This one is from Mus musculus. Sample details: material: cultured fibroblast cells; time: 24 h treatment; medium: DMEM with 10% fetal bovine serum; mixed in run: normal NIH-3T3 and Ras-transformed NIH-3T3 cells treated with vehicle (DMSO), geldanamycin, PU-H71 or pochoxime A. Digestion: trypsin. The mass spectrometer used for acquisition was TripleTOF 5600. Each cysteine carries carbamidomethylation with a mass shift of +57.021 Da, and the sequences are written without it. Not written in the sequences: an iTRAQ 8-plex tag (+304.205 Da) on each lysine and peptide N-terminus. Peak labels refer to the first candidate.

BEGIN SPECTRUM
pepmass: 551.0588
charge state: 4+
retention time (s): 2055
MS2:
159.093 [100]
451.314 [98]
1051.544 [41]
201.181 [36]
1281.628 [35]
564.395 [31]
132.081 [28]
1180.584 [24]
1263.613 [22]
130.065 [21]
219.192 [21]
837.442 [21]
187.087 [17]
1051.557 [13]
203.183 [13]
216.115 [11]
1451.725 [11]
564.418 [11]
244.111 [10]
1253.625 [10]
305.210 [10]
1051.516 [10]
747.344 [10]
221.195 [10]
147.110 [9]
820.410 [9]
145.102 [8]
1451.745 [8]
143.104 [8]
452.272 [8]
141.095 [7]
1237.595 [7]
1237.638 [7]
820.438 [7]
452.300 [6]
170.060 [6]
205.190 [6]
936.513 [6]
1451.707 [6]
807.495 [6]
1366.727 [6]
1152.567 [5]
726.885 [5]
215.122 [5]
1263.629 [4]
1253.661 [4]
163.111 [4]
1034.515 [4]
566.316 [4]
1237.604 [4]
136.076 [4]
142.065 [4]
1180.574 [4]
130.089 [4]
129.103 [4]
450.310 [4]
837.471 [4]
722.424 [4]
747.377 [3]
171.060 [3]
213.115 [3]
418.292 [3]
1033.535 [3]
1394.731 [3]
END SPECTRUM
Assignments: 159.093 is imm. W; 305.210 is whole tag; 451.314 is y1; 452.272 is b1; 564.395 is y2; 566.316 is b2; 722.424 is b3; 807.495 is y4; 820.438 is b4-NH3; 837.442 is b4; 936.513 is b5; 1033.535 is b6-H2O; 1034.515 is b6-NH3; 1051.544 is b6; 1180.584 is b7; 1263.629 is b8-H2O; 1281.628 is b8; 1394.731 is b9; 1451.745 is b10
Peptide matches:
- FNRDVDETIGWIK - confident, 99%
Formula: C86[13C]14H157N25[15N]2O28 | Calculated monoisotopic mass: 2200.2102 Da | Share of listed intensity explained: 50% | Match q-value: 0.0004 | Source protein: Spectrin alpha chain, non-erythrocytic 1 (Sptan1, P16546) | Precursor neutral mass: 2200.206 Da | Order taken from the database: none